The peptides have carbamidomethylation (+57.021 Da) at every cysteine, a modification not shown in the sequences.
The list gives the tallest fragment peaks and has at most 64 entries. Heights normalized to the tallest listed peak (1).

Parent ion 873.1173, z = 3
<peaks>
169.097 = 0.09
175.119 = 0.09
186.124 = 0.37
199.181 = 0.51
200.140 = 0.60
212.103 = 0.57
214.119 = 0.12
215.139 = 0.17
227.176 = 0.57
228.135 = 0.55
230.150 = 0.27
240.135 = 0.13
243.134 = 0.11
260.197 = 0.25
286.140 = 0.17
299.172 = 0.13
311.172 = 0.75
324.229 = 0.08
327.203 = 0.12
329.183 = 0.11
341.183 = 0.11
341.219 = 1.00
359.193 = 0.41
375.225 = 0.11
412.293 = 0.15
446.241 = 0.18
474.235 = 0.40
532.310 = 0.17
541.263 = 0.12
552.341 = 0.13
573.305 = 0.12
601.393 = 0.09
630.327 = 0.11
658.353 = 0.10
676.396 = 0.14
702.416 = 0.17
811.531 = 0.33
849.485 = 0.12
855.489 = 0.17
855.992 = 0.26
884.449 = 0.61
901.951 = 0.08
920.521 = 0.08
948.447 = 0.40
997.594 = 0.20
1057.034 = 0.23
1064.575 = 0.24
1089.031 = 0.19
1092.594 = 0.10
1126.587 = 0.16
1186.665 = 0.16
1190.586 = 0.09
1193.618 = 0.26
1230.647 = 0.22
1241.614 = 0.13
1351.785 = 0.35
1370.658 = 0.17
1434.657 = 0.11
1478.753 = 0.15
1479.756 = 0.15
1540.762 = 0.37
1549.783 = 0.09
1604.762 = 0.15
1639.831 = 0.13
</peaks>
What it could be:
- ILNVPNVYVGIEDNKPEAIESM[Oxidation]R at M+1 (0.90)
Formula: C114H186N30O38S | Monoisotopic mass: 2615.3265 Da | Intensity explained: 44% | Bond coverage: 8 of 22 | Order not shown by the fragments: P5-V9, G10-I11, E12-D13, N14-K15, P16-M22
Fragment assignments:
* 341.219 = b3
* 311.172 = int(NVP)
* 884.449 = y8-CH4SO
* 227.176 = b2
* 199.181 = a2
* 474.235 = y4-CH4SO
* 948.447 = y8
* 1540.762 = y14-CH4SO
* 1057.034 = y19-CH4SO++
* 1089.031 = y19++
* 1370.658 = y12-CH4SO
* 1126.587 = y10-CH4SO
* 1604.762 = y14
* 1639.831 = y15-CH4SO
* 1241.614 = y11-CH4SO
* 573.305 = int(PNVYV)
* 327.203 = int(LNV)
* 630.327 = int(PNVYVG)
* 1434.657 = y12
* 658.353 = y6-CH4SO
* 1190.586 = y10
* 175.119 = y1

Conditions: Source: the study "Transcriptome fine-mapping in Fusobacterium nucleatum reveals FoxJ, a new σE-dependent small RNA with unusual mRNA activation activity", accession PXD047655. Organism: Fusobacterium nucleatum subsp. nucleatum ATCC 23726. Conditions of this sample: strain: ATCC 23726; material: cells; genome: NZ_CP028109.1. Protein cleavage by trypsin. Setup: Orbitrap Fusion, HCD.